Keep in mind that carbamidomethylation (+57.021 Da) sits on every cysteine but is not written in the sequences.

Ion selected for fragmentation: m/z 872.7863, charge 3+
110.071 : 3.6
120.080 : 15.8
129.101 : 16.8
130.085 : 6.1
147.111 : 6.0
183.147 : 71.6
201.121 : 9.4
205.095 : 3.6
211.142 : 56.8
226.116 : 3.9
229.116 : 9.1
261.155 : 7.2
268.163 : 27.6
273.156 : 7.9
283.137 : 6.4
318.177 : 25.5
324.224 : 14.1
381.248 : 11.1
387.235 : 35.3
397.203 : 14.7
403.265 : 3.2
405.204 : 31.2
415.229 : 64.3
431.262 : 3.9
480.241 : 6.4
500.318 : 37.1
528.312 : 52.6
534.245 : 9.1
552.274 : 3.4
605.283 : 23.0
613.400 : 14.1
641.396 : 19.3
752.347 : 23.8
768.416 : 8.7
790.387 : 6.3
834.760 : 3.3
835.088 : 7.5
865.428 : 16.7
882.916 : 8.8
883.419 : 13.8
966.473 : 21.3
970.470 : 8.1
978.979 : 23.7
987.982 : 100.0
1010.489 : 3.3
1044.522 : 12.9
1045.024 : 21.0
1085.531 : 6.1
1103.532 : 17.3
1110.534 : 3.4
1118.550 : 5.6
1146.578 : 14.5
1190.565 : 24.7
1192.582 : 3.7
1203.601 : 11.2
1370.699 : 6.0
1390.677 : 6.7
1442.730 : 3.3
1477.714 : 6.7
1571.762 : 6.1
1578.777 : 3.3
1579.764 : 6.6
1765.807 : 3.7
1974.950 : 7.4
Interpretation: IPIGFIPLGETSSLSHTLFAESGNK isolated at M+1 (highly likely, 90%)
Mods: none; Chemical formula: C119H187N29O37; Calculated monoisotopic mass: 2614.3643 Da; Explained intensity: 86%; Bonds covered: 21 of 24; Neutral mass: 2615.337 Da (M+1 peak)
Ions assigned: 110.07 Imm-H, 120.08 Imm-F, 129.10 y1-H2O, 130.09 y1-NH3, 147.11 y1, 183.15 a2, 201.12 internal-SL, 205.10 internal-GF, 211.14 b2, 261.16 y2, 268.16 internal-PIG, 318.18 y3, 324.22 b3, 381.25 b4, 397.20 internal-PLGE, 405.20 y4, 415.23 internal-PIGF, 431.26 internal-IGFI, 500.32 a5, 528.31 b5, 534.25 y5, 552.27 y10²⁺, 605.28 y6, 613.40 a6, 641.40 b6, 752.35 y7, 834.76 y24³⁺, 835.09 y24³⁺ iso1, 865.43 y8, 882.92 y17²⁺, 883.42 y17²⁺ iso1, 966.47 y9, 978.98 y19-H2O²⁺, 987.98 y19²⁺, 1044.52 y20²⁺, 1045.02 y20²⁺ iso1, 1085.53 y10-H2O, 1103.53 y10, 1146.58 y22²⁺, 1190.57 y11, 1390.68 y13, 1477.71 y14, 1578.78 y15, 1974.95 y19

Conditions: Source organism: Homo sapiens. The digesting enzyme was trypsin. Fragmented using HCD.